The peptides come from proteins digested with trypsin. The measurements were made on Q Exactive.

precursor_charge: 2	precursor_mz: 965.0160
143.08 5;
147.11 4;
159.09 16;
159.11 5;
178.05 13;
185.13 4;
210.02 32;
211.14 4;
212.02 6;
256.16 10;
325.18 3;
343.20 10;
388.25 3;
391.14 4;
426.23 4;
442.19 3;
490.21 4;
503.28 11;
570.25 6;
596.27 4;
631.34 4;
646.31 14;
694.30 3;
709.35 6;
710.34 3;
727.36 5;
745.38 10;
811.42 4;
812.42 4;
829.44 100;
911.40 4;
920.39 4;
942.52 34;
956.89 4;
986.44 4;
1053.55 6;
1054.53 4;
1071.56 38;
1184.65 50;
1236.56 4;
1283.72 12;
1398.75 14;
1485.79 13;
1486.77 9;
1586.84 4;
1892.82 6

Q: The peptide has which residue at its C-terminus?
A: The residue is lysine (K).

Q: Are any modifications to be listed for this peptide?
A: The answer is no.

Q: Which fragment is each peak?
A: y7 (829.44), y10 (1184.65), y9 (1071.56), y8 (942.52), y12 (1398.75), b7 (646.31), y13 (1485.79), y11 (1283.72), y4 (503.28), b3 (256.16), b8 (745.38), b4 (343.20), internal PTQDQ (570.25), y9-H2O (1053.55), b8-H2O (727.36), b2 (143.08), internal STSD (391.14), y7-NH3 (812.42), y9-NH3 (1054.53), y7-H2O (811.42), internal LP (211.14), y14 (1586.84), y1 (147.11), b5-H2O (426.23), y5 (631.34), internal AL (185.13), y3 (388.25), internal PTQD (442.19), b4-H2O (325.18)

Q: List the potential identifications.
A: AALSTSDVIELPTQDQLK, confident

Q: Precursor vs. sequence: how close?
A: Expected m/z 965.0124; deviation +3.7 ppm.

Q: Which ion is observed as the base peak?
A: Assignment for m/z 829.44: y7, i.e. the last 7 residues (PTQDQLK), charge 1+.